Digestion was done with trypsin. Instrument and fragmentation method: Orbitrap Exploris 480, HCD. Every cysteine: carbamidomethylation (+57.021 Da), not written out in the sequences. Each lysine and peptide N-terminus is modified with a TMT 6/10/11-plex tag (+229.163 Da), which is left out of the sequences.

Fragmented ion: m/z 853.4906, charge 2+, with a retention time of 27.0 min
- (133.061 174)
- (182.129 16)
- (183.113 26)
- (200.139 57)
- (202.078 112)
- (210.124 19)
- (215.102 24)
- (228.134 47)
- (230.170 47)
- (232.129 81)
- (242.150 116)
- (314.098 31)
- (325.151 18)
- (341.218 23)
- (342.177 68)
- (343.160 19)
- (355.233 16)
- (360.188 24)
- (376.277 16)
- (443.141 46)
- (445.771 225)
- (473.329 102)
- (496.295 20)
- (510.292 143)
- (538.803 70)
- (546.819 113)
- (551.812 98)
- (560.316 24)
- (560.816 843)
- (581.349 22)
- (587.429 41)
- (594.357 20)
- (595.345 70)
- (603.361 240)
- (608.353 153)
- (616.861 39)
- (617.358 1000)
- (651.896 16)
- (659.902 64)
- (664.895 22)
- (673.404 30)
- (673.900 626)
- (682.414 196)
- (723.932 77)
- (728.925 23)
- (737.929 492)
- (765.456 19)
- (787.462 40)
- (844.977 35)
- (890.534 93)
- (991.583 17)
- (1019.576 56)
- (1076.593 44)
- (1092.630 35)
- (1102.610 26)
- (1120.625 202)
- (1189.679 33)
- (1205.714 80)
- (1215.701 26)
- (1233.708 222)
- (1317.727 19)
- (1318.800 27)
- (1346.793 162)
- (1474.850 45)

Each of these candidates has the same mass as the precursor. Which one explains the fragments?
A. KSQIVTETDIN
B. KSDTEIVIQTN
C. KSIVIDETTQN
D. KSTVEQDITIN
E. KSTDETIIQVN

E, i.e. KSTDETIIQVN. Looking at matched b and y ions, we get 4 for A, 6 for B, 3 for C, 3 for D and 16 for E.

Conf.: very high
Fragment matches:
mz,ion
133.061,y1
232.129,y2
360.188,y3
587.429,b1
890.534,b4
1019.576,b5
510.292,b5^2
1120.625,b6
560.816,b6^2
1233.708,b7
617.358,b7^2
1346.793,b8
673.900,b8^2
1474.850,b9
737.929,b9^2
787.462,b10^2
215.102,y2-NH3
342.177,y3-H2O
343.160,y3-NH3
1102.610,b6-H2O
551.812,b6-H2O^2
1215.701,b7-H2O
608.353,b7-H2O^2
664.895,b8-H2O^2
728.925,b9-H2O^2
991.583,a5
1092.630,a6
1205.714,a7
1318.800,a8
844.977,p-NH3^2
200.139,int QV-CO
228.134,int QV
242.150,int IQ
341.218,int IQV
355.233,int IIQ
230.170,cleaved tag